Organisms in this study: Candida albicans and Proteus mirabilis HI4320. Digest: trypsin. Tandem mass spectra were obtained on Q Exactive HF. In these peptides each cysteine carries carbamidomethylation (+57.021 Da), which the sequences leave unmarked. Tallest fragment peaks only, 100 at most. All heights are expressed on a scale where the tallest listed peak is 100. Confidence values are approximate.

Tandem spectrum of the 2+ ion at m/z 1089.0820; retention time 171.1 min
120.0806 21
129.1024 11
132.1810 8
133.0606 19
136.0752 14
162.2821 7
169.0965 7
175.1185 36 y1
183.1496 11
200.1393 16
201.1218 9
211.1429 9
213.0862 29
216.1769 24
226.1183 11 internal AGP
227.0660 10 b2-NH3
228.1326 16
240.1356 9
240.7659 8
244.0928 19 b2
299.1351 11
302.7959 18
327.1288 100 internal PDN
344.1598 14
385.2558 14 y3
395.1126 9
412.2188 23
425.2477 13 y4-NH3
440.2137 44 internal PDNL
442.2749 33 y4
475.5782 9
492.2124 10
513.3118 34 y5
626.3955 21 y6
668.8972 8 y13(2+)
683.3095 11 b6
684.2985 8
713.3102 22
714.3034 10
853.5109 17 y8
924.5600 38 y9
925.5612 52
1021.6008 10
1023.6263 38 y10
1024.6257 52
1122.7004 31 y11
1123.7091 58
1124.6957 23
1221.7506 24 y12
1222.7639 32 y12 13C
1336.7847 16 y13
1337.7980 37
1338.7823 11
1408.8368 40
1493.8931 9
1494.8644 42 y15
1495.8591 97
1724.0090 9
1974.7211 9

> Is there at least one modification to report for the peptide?
No reportable modification.

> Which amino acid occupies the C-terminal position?
Arginine, R.

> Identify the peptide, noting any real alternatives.
DQPDNLSADVVVANILAGPLR, 99%

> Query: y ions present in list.
y1, y3, y4, y5, y6, y8, y9, y10, y11, y12, y13 and y15.

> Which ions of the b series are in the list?
b2 and b6.

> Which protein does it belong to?
Ribosomal protein L11 methyltransferase (prmA, B4EX23, Proteus mirabilis), residues 217 to 237.

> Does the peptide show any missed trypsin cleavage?
No missed cleavages.